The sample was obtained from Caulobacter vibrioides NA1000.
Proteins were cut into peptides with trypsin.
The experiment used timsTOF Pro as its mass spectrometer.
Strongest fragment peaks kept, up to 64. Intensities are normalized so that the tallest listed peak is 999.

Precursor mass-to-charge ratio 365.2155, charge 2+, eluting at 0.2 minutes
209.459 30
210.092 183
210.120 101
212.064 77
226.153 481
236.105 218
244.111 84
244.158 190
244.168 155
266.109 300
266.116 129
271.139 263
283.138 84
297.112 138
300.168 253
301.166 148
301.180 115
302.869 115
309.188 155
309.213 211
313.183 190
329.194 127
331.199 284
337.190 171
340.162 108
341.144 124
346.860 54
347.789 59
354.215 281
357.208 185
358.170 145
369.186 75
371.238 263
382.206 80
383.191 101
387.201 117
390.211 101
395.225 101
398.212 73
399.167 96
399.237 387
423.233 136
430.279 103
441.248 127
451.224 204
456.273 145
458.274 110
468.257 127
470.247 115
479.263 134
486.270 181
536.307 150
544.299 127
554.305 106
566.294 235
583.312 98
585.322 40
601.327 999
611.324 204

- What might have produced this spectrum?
  KGNVSPK
Estimated confidence: 0.99

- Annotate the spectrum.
  244.168 y2, 271.139 GNV internal, 283.138 b3-NH3, 300.168 b3, 301.166 y6^2+, 313.183 y3-H2O, 331.199 y3, 371.238 a4, 382.206 b4-NH3, 399.237 b4, 458.274 a5, 468.257 b5-H2O, 486.270 b5, 544.299 y5, 566.294 b6-NH3, 583.312 b6, 601.327 y6

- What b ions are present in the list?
  b3, b4, b5 and b6.

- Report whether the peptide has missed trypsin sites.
  1, located after K1.

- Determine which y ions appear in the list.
  y2, y3, y5 and y6.